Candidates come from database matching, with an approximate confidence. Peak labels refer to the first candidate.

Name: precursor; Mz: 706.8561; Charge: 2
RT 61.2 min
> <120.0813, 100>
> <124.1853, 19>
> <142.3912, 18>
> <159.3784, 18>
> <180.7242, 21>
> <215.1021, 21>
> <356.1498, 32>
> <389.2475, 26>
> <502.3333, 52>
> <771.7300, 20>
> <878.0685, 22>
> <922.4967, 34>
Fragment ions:
389.2475 y3
502.3333 y4
922.4967 y8
215.1021 b2
120.0813 imm F
Proposed peptide: VDFEGFTDLRTL [good, 90%]
Modified residues: none | Intensity explained: 61% | Bonds covered: 4 of 11 | Observed mass: 1411.698 Da | Residues whose order the peaks leave open: V1-D2, F3-E4, G5-D8, R10-L12

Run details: Sample conditions: material: conidial surface peptides (trypsin shaving); medium: potato dextrose agar. Proteins were proteolysed with trypsin. The experiment used Q Exactive HF as its mass spectrometer.